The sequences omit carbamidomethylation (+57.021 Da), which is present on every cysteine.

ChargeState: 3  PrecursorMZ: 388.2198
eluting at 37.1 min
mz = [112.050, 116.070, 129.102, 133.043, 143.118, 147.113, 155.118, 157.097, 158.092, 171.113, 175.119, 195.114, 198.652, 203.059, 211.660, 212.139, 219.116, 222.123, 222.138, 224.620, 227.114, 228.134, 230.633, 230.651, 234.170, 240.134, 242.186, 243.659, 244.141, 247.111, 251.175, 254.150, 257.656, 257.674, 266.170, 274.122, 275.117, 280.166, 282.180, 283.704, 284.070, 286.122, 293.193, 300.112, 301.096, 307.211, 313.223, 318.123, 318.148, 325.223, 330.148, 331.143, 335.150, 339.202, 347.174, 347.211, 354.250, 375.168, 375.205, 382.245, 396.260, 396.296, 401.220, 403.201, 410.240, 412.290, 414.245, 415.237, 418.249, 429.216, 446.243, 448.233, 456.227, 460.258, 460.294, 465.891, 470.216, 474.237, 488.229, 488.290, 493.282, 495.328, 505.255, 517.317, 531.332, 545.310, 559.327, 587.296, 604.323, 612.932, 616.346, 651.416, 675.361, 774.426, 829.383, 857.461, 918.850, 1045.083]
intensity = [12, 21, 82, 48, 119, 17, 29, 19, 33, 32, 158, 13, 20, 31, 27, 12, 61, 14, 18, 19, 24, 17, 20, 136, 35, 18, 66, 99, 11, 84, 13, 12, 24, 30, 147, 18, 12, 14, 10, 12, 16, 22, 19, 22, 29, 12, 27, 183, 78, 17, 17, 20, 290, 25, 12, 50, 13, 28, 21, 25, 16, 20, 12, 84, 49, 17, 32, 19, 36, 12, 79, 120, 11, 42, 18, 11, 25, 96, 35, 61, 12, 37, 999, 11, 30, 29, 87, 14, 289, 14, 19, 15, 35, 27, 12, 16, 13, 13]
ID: IKM[Oxidation]VAVGICR, 0.99
Elemental formula: C49H91N15O13S2 | Mass error: +1.2 ppm | Matched intensity: 65% | Residues whose order the peaks leave open: I1-K2
Peak annotations: 129.10 -> internal VG-CO, 133.04 -> imm. C(cam), 143.12 -> internal VA-CO, 157.10 -> internal VG, 158.09 -> y(1)-NH3, 171.11 -> internal VA, 175.12 -> y(1), 195.11 -> b(3)(2+), 219.12 -> internal M[Oxidation]V-CO, 224.62 -> y(3)(2+), 228.13 -> internal AVG, 242.19 -> b(2), 247.11 -> internal M[Oxidation]V, 274.12 -> internal IC, 280.17 -> b(5)(2+), 318.12 -> y(2)-NH3, 318.15 -> internal M[Oxidation]VA, 325.22 -> b(3)-CH4SO, 331.14 -> internal GIC, 335.15 -> y(2), 375.21 -> internal KM[Oxidation]V, 446.24 -> internal KM[Oxidation]VA, 448.23 -> y(3), 460.29 -> a(4), 488.23 -> y(4)-NH3, 488.29 -> b(4), 495.33 -> b(5)-CH4SO, 505.26 -> y(4), 531.33 -> a(5), 559.33 -> b(5), 587.30 -> y(5)-NH3, 604.32 -> y(5), 651.42 -> b(7)-CH4SO, 675.36 -> y(6), 774.43 -> y(7), 857.46 -> y(8)-CH4SO

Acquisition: In terms of species, the sample is from Homo sapiens. Proteins from tissues or cells fractionated by SDS-PAGE (gel bands) or tryptic peptides fractionated by basic pH reversed-phase chromatography; fractions analysed by LC-MS/MS on LTQ Orbitrap Velos or Elite with high-resolution MS and MS/MS. Sample details: clinical group: histologically normal; time: adult; material: gallbladder; extract: basic reversed-phase peptide fractionation; method: basic reversed-phase fractionation, LTQ Orbitrap Elite; fraction: 10. Fragmentation was carried out by HCD.